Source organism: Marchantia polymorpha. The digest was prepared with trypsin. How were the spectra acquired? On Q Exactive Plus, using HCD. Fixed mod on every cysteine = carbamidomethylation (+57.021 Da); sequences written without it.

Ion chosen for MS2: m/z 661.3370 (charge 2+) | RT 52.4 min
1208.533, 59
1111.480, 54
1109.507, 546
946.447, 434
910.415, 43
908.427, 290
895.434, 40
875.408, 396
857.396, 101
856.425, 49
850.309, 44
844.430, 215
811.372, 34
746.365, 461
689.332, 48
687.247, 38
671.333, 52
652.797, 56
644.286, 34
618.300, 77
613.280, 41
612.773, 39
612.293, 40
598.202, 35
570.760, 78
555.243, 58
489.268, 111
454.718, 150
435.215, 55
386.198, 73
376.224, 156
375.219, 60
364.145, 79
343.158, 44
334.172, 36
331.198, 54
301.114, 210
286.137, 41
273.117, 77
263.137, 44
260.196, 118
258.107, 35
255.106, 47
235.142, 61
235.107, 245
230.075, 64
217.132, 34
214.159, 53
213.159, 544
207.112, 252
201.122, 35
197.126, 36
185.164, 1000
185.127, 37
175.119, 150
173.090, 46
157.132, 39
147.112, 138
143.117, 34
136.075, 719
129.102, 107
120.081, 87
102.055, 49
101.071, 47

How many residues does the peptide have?
12 residues.

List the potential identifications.
1) LVYAEGAENDLK | 0.99

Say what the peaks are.
102.055  immonium E
129.102  y1-H2O+
136.075  immonium Y
147.112  y1+
185.164  a2+
207.112  internal YA-CO
213.159  b2+
230.075  internal ND
235.107  internal YA
235.142  internal VY-CO
258.107  internal AEG
260.196  y2+
263.137  internal VY
334.172  internal VYA
343.158  internal NDL
375.219  y3+
376.224  b3+
489.268  y4+
671.333  y6-H2O+
746.365  y7+
857.396  y8-H2O+
875.408  y8+
946.447  y9+
1109.507  y10+

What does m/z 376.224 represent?
mz=376.224; ion=b3+; description=the first 3 residues (LVY), charge 1+

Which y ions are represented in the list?
y1, y2, y3, y4, y7, y8, y9 and y10.

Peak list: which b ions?
b2 and b3.